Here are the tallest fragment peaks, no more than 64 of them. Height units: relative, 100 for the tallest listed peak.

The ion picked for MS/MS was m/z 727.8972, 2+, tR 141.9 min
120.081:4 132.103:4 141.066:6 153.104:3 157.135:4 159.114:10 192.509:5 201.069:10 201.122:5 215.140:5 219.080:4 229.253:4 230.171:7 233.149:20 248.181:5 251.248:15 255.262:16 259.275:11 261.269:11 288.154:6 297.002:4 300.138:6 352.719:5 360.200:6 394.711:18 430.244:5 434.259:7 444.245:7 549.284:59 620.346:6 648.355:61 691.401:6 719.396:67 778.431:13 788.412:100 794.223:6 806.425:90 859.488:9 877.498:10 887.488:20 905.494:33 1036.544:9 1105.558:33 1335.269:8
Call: (+229.16)-GFDVASVMSVTL - probable, 90%
Mods: a TMT 6/10/11-plex tag on the N-terminus; Molecular formula: C62[13C]4H108N13[15N]O20S; Monoisotopic mass: 1453.7690 Da; Mass error: +7.5 ppm; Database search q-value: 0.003; Species: Mus musculus; Precursor neutral mass: 1453.780 Da
Ion assignments: 120.081 is imm(F), 132.103 is y1, 201.069 is internal MS-H2O, 201.122 is internal VT, 215.140 is y2-H2O, 219.080 is internal MS, 230.171 is intact tag, 233.149 is y2, 288.154 is internal SVT, 434.259 is b2, 549.284 is b3, 648.355 is b4, 691.401 is a5, 719.396 is b5, 778.431 is a6, 788.412 is b6-H2O, 806.425 is b6, 877.498 is a7, 887.488 is b7-H2O, 905.494 is b7, 1036.544 is b8, 1105.558 is b9-H2O

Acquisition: The specimen is from Mus musculus. The study asks how the Mediator kinases CDK8 and CDK19 control intestinal secretory cell differentiation. Mouse small intestinal organoids lacking both kinases were compared with wild-type organoids by phospho-proteomics, and Mediator and SWI/SNF interactors were identified by immunoprecipitation (MED1, MED12, ARID1A, IgG controls). The one deposited run is a TMT-multiplexed mix of conditions. Conditions of this sample: material: small intestinal organoids. Enzymatic digestion was performed using trypsin. Spectra were acquired on Orbitrap Exploris 480.